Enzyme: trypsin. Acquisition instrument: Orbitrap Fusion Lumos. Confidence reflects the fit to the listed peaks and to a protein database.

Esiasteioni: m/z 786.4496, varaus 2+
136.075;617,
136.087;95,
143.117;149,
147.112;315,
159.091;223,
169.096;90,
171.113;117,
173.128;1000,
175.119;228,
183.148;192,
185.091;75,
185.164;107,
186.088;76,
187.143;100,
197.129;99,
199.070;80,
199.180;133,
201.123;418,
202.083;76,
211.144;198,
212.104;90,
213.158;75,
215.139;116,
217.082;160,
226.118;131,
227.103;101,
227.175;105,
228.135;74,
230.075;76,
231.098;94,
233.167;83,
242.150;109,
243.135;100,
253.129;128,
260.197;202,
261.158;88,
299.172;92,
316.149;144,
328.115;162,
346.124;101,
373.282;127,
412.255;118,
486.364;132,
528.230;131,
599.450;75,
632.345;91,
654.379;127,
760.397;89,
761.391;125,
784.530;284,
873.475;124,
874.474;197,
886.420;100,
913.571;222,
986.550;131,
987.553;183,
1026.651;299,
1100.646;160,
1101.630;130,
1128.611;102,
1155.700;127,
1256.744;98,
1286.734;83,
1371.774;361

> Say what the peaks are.
147.112  y1
173.128  a2
201.123  b2
260.197  y2
299.172  GQI internal
316.149  b3
328.115  DTE-H2O internal
346.124  DTE internal
373.282  y3
412.255  GQIL internal
486.364  y4
528.230  b5-H2O
599.450  y5
784.530  y7
913.571  y8
1026.651  y9
1155.700  y10
1256.744  y11
1371.774  y12

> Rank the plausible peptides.
TVDTELEGQILLLK [99%]